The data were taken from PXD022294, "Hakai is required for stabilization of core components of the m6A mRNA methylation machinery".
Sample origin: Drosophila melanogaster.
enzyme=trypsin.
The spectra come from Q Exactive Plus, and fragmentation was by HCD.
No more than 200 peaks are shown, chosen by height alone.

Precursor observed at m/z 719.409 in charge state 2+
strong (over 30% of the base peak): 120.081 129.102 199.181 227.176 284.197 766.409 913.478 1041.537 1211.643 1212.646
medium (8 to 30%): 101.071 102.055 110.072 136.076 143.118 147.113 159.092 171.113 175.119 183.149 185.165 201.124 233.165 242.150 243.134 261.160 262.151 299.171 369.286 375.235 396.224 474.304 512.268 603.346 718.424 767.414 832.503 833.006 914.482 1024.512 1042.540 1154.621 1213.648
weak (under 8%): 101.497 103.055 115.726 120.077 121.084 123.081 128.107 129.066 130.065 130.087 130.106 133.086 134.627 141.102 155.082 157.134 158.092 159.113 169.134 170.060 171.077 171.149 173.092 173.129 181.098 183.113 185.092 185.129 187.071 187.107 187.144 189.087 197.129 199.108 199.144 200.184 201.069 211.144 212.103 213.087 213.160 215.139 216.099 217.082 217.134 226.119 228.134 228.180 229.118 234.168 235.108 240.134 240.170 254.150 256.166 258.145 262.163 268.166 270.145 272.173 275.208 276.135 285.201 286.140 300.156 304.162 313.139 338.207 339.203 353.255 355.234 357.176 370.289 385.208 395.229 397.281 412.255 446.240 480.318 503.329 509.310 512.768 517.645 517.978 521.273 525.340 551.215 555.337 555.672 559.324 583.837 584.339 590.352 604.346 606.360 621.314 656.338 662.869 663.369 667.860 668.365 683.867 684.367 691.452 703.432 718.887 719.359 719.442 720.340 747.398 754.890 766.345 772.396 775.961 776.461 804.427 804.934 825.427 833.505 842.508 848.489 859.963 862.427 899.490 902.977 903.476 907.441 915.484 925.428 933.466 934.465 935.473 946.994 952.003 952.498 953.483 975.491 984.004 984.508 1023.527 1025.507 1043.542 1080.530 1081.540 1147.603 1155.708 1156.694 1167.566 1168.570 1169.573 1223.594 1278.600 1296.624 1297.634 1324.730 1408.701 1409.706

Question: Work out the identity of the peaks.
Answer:
175.119	y1 +R
262.151	y2 +S
375.235	y3 +L
474.304	y4 +V
603.346	y5 +E
766.409	y6 +Y
913.478	y7 +F
1041.537	y8 +Q
521.273	y8^2+
1154.621	y9 +I
1211.643	y10 +G
1324.730	y11 +I
662.869	y11^2+
227.176	b2 +LI
284.197	b3 +G
397.281	b4 +I
525.340	b5 +Q
158.092	y1-NH3
1023.527	y8-H2O
1024.512	y8-NH3
512.268	y8-H2O^2+
199.181	a2
369.286	a4
143.118	int. IG-CO
171.113	int. IG
173.129	int. LS-CO
183.113	int. LS-H2O
185.165	int. VL-CO
201.124	int. LS
213.160	int. VL
229.118	int. EV
242.150	int. IQ
276.135	int. QF
299.171	int. GIQ
412.255	int. IGIQ
446.240	int. GIQF
101.071	imm. Q
102.055	imm. E
120.081	imm. F
136.076	imm. Y
121.084	imm. F isotope
200.184	a2 isotope
228.180	b2 isotope
285.201	b3 isotope
370.289	a4 isotope
512.768	y8-H2O^2+ isotope
604.346	y5 isotope
663.369	y11^2+ isotope
767.414	y6 isotope
914.482	y7 isotope
915.484	y7 2nd isotope
1025.507	y8-NH3 isotope
1042.540	y8 isotope
1043.542	y8 2nd isotope
1212.646	y10 isotope
1213.648	y10 2nd isotope

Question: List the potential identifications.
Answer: LIGIQFYEVLSR
P(correct): 0.99

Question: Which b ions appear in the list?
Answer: b2, b3, b4 and b5.

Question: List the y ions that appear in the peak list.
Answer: y1, y2, y3, y4, y5, y6, y7, y8, y9, y10 and y11.